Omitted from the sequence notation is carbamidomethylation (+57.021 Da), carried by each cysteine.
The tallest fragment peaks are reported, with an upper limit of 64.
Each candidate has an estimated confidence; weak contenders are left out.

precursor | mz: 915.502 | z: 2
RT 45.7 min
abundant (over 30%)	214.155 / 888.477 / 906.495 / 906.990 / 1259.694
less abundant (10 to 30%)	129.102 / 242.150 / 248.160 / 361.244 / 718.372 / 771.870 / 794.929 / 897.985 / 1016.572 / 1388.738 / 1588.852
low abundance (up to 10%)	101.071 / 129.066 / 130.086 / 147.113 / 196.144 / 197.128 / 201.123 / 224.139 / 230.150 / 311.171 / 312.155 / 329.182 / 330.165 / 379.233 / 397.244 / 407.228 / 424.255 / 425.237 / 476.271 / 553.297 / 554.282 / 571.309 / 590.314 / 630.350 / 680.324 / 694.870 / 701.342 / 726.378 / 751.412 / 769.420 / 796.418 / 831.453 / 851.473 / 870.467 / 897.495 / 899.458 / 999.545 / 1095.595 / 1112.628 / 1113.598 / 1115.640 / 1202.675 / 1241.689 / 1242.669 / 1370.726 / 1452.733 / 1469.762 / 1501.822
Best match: QISLEGSVKGIQNDLTK (high, 99%)
Matched intensity: 88%
Bonds covered: 16 of 16
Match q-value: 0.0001
Species: Homo sapiens
Identified fragments: 101.07 [a1] | 129.10 [y1-H2O] | 130.09 [y1-NH3] | 147.11 [y1] | 201.12 [int(IS)] | 214.16 [a2] | 224.14 [b2-H2O] | 230.15 [y2-H2O] | 242.15 [b2] | 248.16 [y2] | 311.17 [b3-H2O] | 312.16 [b3-NH3] | 329.18 [b3] | 330.17 [int(SLE)] | 361.24 [y3] | 424.26 [b4-H2O] | 425.24 [b4-NH3] | 476.27 [y4] | 553.30 [b5-H2O] | 554.28 [b5-NH3] | 571.31 [b5] | 590.31 [y5] | 630.35 [y12^2] | 694.87 [y13^2] | 701.34 [y6-NH3] | 718.37 [y6] | 726.38 [b14-H2O^2] | 751.41 [y14^2] | 794.93 [y15^2] | 796.42 [b8-H2O] | 831.45 [y7] | 851.47 [y16^2] | 870.47 [y8-H2O] | 888.48 [y8] | 906.50 [precursor-H2O^2] | 906.99 [precursor-NH3^2] | 999.55 [b10] | 1016.57 [y9] | 1095.60 [b11-NH3] | 1112.63 [b11] | 1115.64 [y10] | 1202.68 [y11] | 1241.69 [y12-H2O] | 1242.67 [y12-NH3] | 1259.69 [y12] | 1370.73 [y13-H2O] | 1388.74 [y13] | 1452.73 [b14-NH3] | 1469.76 [b14] | 1501.82 [y14] | 1588.85 [y15]

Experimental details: Organism(s): Homo sapiens. Tissue homogenized, TCA precipitated, reduced/alkylated, Lys-C/trypsin in-solution digest, C18 SepPak desalting, high-pH reversed-phase prefractionation into 12 fractions; nano-LC C18 1 h gradient, Q Exactive HF, positive ESI, data-dependent Top12 HCD. Recorded for this sample: material: right atrium biopsy; clinical group: mitral valve regurgitation; fraction: 8. The protease used was trypsin. Method used for fragmentation: HCD.